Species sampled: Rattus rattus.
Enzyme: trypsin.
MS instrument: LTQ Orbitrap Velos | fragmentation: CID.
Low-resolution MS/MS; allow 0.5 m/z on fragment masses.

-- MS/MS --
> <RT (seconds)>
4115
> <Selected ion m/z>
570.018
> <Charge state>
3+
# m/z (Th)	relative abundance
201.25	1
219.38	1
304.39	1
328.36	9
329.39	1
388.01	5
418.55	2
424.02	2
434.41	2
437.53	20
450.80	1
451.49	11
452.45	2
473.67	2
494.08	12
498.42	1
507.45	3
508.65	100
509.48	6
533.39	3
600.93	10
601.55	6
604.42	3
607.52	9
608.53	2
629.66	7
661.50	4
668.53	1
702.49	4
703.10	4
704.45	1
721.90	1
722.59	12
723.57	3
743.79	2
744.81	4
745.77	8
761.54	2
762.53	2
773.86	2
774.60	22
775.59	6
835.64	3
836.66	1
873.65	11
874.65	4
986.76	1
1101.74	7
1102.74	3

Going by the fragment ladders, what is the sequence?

The precursor has m/z 570.018 and charge 3+, which gives a neutral mass of 1707.032 Da.

y series, read from the C-terminus, starting from water plus a proton (19.018):
y1 451.49: +432.47 = K(+304.21)
y2 508.65: +57.16 = G
y3 607.52: +98.87 = V
y4 722.59: +115.07 = D
y5 835.64: +113.05 = L/I
Beyond the last y ion, up to the whole peptide (MH+): 872.40 = an unread stretch

b series from the N-terminal end, starting value H+ (1.007):
b2 533.39: +532.38 = a gap (could be D + L/I, or E + V, or M + P, or N + N, after taking off the terminal +304.21, in either order)
b3 604.42: +71.03 = A
b4 661.50: +57.08 = G
b5 774.60: +113.10 = L/I
b6 873.65: +99.05 = V
b7 986.76: +113.11 = L/I
b8 1101.74: +114.98 = D
Remaining mass between the last b ion and MH+ - H2O: 588.29 = a gap (could be K(+304.21) + R, in either order)

What the steps support is {532.38}AGLVLDVGK(itraq8); they leave the rest open. Mass does not tell L from I, so L stands for either.

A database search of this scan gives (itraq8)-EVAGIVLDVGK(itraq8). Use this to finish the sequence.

532.38 Da is (itraq8)-EV, whose residues add up to 532.316.
Its calculated mass is 1707.039 Da, and the precursor gives 1707.032.

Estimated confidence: 99%
Assignments:
b5 2+: 388.01
y5 2+: 418.55
b6 2+: 437.53
y1: 451.49
y1 isotope: 452.45
b7 2+: 494.08
y2: 508.65
y2 isotope: 509.48
b2: 533.39
b9 2+: 600.93
b3: 604.42
y3: 607.52
y3 isotope: 608.53
b4: 661.50
y4: 722.59
y4 isotope: 723.57
b5: 774.60
b5 isotope: 775.59
y5: 835.64
y5 isotope: 836.66
b6: 873.65
b6 isotope: 874.65
b7: 986.76
b8: 1101.74
b8 isotope: 1102.74